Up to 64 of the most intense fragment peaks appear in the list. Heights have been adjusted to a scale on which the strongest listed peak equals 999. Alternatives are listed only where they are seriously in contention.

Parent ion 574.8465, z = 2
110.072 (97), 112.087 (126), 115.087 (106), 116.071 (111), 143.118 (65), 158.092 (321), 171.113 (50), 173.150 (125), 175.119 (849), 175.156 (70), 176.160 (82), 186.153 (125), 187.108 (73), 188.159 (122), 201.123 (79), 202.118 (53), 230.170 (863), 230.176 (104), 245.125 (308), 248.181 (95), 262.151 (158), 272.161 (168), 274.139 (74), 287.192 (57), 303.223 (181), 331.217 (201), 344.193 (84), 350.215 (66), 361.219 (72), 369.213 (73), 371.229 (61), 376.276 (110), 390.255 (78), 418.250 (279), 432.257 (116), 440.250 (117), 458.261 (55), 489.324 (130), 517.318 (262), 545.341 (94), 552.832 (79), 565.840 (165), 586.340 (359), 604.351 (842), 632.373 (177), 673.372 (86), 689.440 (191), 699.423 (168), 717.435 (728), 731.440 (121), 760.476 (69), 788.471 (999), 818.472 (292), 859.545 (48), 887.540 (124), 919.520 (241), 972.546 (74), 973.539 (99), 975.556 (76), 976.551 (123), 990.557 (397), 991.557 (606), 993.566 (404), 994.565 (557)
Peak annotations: y1 +R 175.12; y2 +S 262.15; y3 +V 361.22; y4 +A 432.26; y5 +L 545.34; y6 +S 632.37; y7 +V 731.44; y8 +S 818.47; b1 +(tmt)-T 331.22; b2 +S 418.25; b3 +V 517.32; b4 +S 604.35; b5 +L 717.44; b6 +A 788.47; b7 +V 887.54; y1-NH3 158.09; y2-NH3 245.13; y3-NH3 344.19; b4-H2O 586.34; b5-H2O 699.42; a1 303.22; a2 390.26; a3 489.32; a5 689.44; a6 760.48; a7 859.55; precursor-H2O 2+ 565.84; internal AV-CO 143.12; internal AV 171.11; internal SV 187.11; internal SL 201.12; internal SLA 272.16; internal SVS 274.14; internal VSLA 371.23; immonium R-NH3 112.09; intact tag 230.17
Proposed peptides:
  (tmt)-TSVSLAVSR	0.99
Modifications: a TMT 6/10/11-plex tag on the N-terminus
Elemental formula: C46[13C]4H90N13[15N]O16
Share of listed intensity explained: 68%
Backbone bonds with an ion: 8 of 8
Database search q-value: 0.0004
Protein match: AP-2 complex subunit alpha-2 (AP2A2, O94973)
Protein positions: 224-232
Organism: Homo sapiens
Order not shown by the fragments: none

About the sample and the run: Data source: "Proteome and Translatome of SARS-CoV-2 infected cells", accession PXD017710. Source species: Homo sapiens. Experimental condition: run type: fraction series; material: cells; fraction: 5. The enzyme used for digestion was trypsin. Instrument = Q Exactive HF; fragmentation = HCD.